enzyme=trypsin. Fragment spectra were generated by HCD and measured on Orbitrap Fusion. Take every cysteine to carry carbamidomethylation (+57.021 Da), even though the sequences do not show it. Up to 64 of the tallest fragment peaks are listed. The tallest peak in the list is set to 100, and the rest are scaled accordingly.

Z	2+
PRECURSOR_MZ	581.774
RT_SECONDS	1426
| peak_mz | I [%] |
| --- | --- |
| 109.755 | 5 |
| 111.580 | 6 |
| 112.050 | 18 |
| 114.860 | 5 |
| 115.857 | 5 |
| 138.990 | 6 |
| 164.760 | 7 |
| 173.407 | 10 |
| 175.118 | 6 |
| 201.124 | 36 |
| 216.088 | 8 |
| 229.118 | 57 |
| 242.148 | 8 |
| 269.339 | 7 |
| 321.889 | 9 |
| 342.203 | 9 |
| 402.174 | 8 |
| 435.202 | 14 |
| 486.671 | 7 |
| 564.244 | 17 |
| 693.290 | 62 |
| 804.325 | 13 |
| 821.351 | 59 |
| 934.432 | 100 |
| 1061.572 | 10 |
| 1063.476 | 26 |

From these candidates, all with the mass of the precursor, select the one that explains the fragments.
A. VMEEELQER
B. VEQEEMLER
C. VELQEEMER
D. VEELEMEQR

Answer C: VELQEEMER. b and y ions matched to peaks: 2 for A, 4 for B, 9 for C and 4 for D.

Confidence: 99%
Peak assignments:
- y1, 175.118
- a2, 201.124
- b2, 229.118
- internal LQ, 242.148
- b3, 342.203
- y6-H2O++, 402.174
- y3, 435.202
- y4, 564.244
- y5, 693.290
- y6-NH3, 804.325
- y6, 821.351
- y7, 934.432
- y8, 1063.476